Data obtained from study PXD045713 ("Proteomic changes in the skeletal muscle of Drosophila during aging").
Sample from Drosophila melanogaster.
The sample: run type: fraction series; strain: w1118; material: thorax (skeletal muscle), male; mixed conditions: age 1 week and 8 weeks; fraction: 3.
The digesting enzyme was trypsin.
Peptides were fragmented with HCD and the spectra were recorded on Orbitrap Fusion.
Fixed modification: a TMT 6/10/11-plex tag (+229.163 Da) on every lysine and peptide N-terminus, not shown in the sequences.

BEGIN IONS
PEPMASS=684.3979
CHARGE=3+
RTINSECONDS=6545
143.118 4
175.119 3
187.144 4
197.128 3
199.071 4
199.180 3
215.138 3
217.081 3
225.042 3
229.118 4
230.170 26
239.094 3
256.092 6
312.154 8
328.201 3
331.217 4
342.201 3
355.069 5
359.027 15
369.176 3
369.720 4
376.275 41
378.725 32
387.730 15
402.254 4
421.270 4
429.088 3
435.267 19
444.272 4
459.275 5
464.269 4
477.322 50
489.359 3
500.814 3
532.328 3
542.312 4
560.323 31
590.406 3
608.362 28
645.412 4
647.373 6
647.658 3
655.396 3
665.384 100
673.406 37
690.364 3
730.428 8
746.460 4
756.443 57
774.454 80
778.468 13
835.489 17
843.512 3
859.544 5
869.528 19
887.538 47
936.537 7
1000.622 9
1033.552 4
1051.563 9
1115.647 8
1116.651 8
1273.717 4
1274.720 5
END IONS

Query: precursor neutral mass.
From (m/z − 1.00728) × 3 we get 2050.172 Da.

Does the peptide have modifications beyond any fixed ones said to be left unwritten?
None.

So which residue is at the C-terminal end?
The residue is lysine (K).

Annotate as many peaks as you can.
376.275 (y1 +K), 477.322 (y2 +T), 608.362 (y3 +M), 665.384 (y4 +G), 778.468 (y5 +I), 835.489 (y6 +G), 936.537 (y7 +T), 1051.563 (y8 +D), 331.217 (b1 +T), 402.254 (b2 +A), 459.275 (b3 +G), 560.323 (b4 +T), 673.406 (b5 +L), 774.454 (b6 +T), 887.538 (b7 +I), 1000.622 (b8 +I), 1115.647 (b9 +D), 1273.717 (b11 +TG), 647.373 (y4-H2O), 1033.552 (y8-H2O), 542.312 (b4-H2O), 655.396 (b5-H2O), 756.443 (b6-H2O), 869.528 (b7-H2O), 532.328 (a4), 645.412 (a5), 746.460 (a6), 859.544 (a7), 187.144 (int TL-CO), 197.128 (int TL-H2O), 199.071 (int DT-H2O), 215.138 (int TL), 217.081 (int DT), 229.118 (int ID), 342.201 (int IID), 230.170 (whole tag), 1116.651 (b9+i), 1274.720 (b11+i)

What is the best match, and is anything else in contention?
1) TAGTLTIIDTGIGMTK, probability 99%

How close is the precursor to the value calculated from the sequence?
That is an error of -1.5 ppm, since the calculated m/z is 684.3989.

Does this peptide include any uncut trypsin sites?
Missed sites: 0.

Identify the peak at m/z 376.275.
At m/z 376.275: y1, corresponding to the last residue (K), charge 1+.

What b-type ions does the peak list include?
b1, b2, b3, b4, b5, b6, b7, b8, b9 and b11.